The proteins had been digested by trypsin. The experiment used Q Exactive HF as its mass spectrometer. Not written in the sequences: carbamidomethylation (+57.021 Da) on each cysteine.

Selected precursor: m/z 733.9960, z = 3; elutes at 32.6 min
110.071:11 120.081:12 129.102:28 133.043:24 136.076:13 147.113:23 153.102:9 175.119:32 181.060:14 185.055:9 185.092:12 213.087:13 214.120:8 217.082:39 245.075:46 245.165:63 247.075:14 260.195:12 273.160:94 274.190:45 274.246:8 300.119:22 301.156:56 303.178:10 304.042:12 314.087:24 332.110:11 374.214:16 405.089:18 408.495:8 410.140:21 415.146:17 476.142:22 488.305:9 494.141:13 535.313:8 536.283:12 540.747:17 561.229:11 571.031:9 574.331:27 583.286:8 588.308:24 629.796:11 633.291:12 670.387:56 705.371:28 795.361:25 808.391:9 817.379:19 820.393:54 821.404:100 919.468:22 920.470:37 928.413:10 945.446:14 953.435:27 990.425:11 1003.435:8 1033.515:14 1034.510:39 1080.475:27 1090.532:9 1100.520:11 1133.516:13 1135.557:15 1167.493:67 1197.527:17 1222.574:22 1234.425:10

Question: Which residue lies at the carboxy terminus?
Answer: That is arginine (R).

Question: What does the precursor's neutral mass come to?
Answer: Subtract 1.00728 from the m/z and multiply the result by 3: 2198.966 Da.

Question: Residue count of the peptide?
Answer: 19 residues in total.

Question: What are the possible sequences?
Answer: ETNKQELCPM(ox)GTGSDFDVR
Match confidence: near certain, 99%
Not ruled out: none found

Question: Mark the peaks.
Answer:
- y1, 175.119
- y2, 274.190
- y4, 536.283
- y7, 795.361
- y9, 953.435
- y11, 1197.527
- y16^2, 928.413
- b5^2, 301.156
- b8, 1003.435
- b9, 1100.520
- y5-H2O, 633.291
- b2-H2O, 213.087
- b5-H2O, 583.286
- immonium F, 120.081
- immonium C(cam), 133.043